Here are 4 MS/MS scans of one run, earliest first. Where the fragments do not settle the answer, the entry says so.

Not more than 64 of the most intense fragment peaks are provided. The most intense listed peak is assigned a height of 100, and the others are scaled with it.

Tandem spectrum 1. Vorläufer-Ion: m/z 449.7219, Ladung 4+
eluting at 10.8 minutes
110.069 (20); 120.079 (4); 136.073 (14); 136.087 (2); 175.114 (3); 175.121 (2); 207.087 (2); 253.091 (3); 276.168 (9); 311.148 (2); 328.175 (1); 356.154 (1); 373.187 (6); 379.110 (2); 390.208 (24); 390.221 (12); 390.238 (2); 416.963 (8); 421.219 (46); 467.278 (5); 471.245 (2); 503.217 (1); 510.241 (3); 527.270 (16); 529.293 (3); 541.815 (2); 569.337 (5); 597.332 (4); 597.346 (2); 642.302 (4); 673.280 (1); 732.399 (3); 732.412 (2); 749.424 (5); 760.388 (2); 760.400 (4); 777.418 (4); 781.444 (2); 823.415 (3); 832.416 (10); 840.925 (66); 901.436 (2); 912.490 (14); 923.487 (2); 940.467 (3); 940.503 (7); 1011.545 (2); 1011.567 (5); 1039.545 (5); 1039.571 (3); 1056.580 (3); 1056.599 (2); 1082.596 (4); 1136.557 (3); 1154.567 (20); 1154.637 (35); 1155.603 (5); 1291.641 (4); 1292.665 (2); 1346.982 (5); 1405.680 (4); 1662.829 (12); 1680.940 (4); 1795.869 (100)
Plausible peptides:
#1 DPRGRFYYVDHNTR (high)
Peak identities:
110.069,imm(H)
120.079,imm(F)
136.073,imm(Y)
175.121,y1+
276.168,y2+
373.187,y3-NH3+
390.208,y3+
510.241,y4-NH3+
527.270,y4+
642.302,y5+
777.418,int PRGRFY
832.416,y13-NH3++
840.925,y13++
1136.557,b9-H2O+
1154.567,b9+
1662.829,y13-H2O+
1795.869,prec+

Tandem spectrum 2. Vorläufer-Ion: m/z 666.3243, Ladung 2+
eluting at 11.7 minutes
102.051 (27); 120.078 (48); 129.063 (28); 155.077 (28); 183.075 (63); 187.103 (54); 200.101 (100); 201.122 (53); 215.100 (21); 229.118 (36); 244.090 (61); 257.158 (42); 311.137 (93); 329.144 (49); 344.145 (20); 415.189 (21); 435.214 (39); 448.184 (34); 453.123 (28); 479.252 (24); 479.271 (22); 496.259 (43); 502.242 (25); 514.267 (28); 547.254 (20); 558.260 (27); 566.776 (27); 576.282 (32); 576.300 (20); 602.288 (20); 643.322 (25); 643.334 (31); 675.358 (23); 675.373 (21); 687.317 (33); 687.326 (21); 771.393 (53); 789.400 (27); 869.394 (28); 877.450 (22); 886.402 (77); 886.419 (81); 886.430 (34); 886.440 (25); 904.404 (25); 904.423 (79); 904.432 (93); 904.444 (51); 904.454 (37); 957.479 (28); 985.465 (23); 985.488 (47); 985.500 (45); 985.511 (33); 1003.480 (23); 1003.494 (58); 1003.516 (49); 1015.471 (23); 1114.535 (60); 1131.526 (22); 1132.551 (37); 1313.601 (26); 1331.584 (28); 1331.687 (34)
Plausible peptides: unknown

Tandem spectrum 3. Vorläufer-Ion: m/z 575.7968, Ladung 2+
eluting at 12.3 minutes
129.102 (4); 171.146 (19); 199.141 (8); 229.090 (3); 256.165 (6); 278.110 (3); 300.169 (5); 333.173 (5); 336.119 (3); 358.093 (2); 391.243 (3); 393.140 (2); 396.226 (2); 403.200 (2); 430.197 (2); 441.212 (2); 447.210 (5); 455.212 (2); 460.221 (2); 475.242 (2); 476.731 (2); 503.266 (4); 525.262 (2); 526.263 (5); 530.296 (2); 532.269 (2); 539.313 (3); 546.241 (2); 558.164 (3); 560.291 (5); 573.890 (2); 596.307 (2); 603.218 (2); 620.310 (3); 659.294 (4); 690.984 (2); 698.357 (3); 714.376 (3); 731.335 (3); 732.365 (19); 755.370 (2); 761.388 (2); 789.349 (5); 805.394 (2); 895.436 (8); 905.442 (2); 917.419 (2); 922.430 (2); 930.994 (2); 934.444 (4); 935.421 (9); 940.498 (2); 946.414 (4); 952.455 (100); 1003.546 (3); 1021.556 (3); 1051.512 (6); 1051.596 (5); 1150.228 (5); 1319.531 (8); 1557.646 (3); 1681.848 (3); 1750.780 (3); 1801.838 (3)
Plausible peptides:
#1 VVGYGDLNGKE (very high)
Peak identities:
171.146,a2+
199.141,b2+
256.165,b3+
300.169,int NGK
333.173,y3+
336.119,int YGD
393.140,int GYGD
430.197,y4-NH3+
447.210,y4+
476.731,y9++
526.263,y10++
560.291,y5+
714.376,y7-H2O+
732.365,y7+
895.436,y8+
934.444,y9-H2O+
935.421,y9-NH3+
952.455,y9+
1003.546,b10+
1051.512,y10+

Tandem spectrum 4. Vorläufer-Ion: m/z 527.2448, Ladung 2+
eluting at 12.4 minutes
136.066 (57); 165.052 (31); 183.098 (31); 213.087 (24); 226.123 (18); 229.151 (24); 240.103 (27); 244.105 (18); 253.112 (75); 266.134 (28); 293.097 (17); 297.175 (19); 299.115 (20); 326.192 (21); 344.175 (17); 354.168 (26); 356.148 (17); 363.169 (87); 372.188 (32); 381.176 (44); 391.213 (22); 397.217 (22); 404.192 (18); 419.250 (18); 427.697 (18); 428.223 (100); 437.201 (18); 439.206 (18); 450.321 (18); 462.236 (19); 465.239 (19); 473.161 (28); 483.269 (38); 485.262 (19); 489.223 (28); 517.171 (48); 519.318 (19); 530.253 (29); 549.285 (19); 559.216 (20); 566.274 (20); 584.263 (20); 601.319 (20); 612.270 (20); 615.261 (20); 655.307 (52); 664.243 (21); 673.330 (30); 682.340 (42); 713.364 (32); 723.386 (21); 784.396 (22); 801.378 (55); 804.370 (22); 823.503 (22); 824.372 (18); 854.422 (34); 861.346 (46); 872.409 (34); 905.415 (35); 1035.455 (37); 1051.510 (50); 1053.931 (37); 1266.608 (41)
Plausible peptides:
#1 EEIETAQAY (moderate)
Peak identities:
253.112,y2+
344.175,a3+
354.168,b3-H2O+
363.169,y3-H2O+
372.188,b3+
381.176,y3+
584.263,b5-H2O+
655.307,b6-H2O+
673.330,b6+
682.340,y6+
801.378,b7+
854.422,b8-H2O+
872.409,b8+

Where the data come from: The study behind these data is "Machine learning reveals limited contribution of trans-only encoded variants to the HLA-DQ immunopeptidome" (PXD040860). Source species: Homo sapiens. Was there a digestion step? No, the peptides were measured without protease treatment. Measured on TripleTOF 5600.